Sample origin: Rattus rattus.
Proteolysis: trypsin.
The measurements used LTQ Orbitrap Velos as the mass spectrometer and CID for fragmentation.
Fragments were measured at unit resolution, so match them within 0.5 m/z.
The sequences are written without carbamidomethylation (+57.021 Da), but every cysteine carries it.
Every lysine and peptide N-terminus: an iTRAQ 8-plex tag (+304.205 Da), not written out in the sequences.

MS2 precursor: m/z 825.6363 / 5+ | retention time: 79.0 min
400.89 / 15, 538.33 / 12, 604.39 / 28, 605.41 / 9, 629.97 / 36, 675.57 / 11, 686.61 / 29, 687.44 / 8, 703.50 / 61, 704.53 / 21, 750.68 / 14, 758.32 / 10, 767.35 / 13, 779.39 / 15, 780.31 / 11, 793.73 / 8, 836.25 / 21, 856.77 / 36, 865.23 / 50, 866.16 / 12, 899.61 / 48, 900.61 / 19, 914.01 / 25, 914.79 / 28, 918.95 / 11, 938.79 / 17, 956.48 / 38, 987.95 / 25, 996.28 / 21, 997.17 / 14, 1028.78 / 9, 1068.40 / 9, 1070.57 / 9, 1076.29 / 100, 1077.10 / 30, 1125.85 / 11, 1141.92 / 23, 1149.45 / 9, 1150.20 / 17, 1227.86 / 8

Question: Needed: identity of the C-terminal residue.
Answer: The residue is lysine (K).

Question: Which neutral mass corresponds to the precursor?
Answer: (m/z − 1.00728) × 5 = 4123.145 Da.

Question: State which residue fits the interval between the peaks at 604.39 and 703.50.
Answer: The gap equals 99.11 and corresponds to valine (V), which has a residue mass of 99.07.

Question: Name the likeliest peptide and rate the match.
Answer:
#1 ALDVPVPEKIGVFCDFDGGQLSFYDAHSK (confidence 99%)

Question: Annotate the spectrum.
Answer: y2 +SK at 538.33; y3 +H at 675.57; y8++ at 629.97; y9++ +L at 686.61; y10++ +Q at 750.68; y14++ at 938.79; y15++ +D at 996.28; y16++ +C at 1076.29; y17++ +F at 1149.45; y19++ +GV at 1227.86; y20+++ +I at 856.77; b3 +ALD at 604.39; b4 +V at 703.50; b6 +PV at 899.61; b10++ at 836.25; b12++ +GV at 914.01; y18-H2O+++ at 793.73; b9++ or y11++ at 779.39; b3 iso1 at 605.41; b4 iso1 at 704.53; b6 iso1 at 900.61

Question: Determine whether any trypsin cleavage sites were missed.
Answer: Yes; the enzyme missed 1, after K9.